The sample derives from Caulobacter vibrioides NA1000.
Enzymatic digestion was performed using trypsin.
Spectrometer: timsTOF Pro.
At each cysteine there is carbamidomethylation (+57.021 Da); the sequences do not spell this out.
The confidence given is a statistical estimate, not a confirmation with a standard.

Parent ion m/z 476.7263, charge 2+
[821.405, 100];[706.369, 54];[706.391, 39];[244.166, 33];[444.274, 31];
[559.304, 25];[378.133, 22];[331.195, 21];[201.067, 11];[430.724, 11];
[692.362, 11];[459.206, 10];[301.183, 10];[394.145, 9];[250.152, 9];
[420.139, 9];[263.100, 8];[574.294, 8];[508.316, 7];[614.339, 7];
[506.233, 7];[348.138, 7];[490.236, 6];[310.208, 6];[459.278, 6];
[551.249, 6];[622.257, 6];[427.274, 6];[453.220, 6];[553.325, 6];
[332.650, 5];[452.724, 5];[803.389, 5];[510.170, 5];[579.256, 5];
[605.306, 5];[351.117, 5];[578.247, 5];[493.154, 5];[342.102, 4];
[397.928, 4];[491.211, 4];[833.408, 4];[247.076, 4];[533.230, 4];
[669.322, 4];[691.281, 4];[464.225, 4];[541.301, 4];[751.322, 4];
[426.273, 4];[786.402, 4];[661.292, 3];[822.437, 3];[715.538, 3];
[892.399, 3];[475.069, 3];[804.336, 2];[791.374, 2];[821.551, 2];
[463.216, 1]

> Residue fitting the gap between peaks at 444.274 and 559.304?
Difference 115.030, in line with aspartate (D) (residue mass 115.027).

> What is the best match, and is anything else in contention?
MDFDISPK
Probability: 99%

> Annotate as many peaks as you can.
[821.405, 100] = y7;[706.369, 54] = y6;[706.391, 39] = ?;[244.166, 33] = y2;[444.274, 31] = y4;
[559.304, 25] = y5;[378.133, 22] = int. DFD;[331.195, 21] = y3;[201.067, 11] = ?;[430.724, 11] = ?;
[692.362, 11] = ?;[459.206, 10] = ?;[301.183, 10] = ?;[394.145, 9] = b3;[250.152, 9] = ?;
[420.139, 9] = ?;[263.100, 8] = ?;[574.294, 8] = ?;[508.316, 7] = ?;[614.339, 7] = ?;
[506.233, 7] = ?;[348.138, 7] = ?;[490.236, 6] = ?;[310.208, 6] = ?;[459.278, 6] = ?;
[551.249, 6] = ?;[622.257, 6] = b5;[427.274, 6] = ?;[453.220, 6] = ?;[553.325, 6] = ?;
[332.650, 5] = ?;[452.724, 5] = ?;[803.389, 5] = y7-H2O;[510.170, 5] = ?;[579.256, 5] = ?;
[605.306, 5] = ?;[351.117, 5] = ?;[578.247, 5] = ?;[493.154, 5] = ?;[342.102, 4] = ?;
[397.928, 4] = ?;[491.211, 4] = int. DFDI;[833.408, 4] = ?;[247.076, 4] = b2;[533.230, 4] = ?;
[669.322, 4] = ?;[691.281, 4] = b6-H2O;[464.225, 4] = ?;[541.301, 4] = y5-H2O;[751.322, 4] = ?;
[426.273, 4] = y4-H2O;[786.402, 4] = ?;[661.292, 3] = ?;[822.437, 3] = ?;[715.538, 3] = ?;
[892.399, 3] = ?;[475.069, 3] = ?;[804.336, 2] = ?;[791.374, 2] = ?;[821.551, 2] = ?;
[463.216, 1] = ?

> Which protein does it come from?
Acyl-CoA dehydrogenase (CCNA_00726, A0A0H3C5E8), residues 1 to 8.

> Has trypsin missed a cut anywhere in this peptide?
There are none.